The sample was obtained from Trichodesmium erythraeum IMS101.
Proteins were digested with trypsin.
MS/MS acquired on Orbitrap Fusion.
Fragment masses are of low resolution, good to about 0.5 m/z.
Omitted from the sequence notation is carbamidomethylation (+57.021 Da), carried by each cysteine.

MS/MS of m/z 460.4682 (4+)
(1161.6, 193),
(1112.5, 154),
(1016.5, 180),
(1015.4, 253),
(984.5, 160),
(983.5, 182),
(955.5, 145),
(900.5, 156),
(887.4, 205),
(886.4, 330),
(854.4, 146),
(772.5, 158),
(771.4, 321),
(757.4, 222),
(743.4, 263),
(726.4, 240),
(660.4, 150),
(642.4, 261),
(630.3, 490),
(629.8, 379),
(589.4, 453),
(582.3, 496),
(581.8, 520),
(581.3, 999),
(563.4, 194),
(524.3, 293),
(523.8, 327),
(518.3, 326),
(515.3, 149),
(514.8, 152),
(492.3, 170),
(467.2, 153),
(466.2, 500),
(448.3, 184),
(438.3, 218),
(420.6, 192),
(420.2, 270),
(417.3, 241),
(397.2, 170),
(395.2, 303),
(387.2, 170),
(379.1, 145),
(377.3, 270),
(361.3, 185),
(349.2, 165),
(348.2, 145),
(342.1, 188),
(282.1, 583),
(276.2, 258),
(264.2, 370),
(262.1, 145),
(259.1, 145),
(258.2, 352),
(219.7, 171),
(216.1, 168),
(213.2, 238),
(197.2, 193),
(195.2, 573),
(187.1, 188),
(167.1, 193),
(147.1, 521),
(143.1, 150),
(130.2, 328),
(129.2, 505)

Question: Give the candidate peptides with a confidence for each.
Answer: GHSLADPDELRDQEEK, 99%

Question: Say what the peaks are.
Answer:
129.2  y1-H2O
147.1  y1
167.1  a2
195.2  b2
264.2  b3-H2O
276.2  y2
282.1  b3
377.3  b4-H2O
387.2  y3-H2O
395.2  b4
397.2  b8++
438.3  a5
448.3  b5-H2O
466.2  b5
467.2  b5 isotope
518.3  b10++
523.8  y8++
581.3  b6 or y9++
629.8  y10++
660.4  b7-H2O
1161.6  y9

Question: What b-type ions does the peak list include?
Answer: b2, b3, b4, b5, b8 and b10.

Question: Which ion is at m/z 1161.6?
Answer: What appears at m/z 1161.6 is y9, namely the last 9 residues (DELRDQEEK), charge 1+.

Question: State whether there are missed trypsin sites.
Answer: Cleavage was missed after R11, for a total of 1.

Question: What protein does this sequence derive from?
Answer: Pyruvate dehydrogenase E1 component subunit alpha (pdhA, Q10UV4), residues 264 to 279.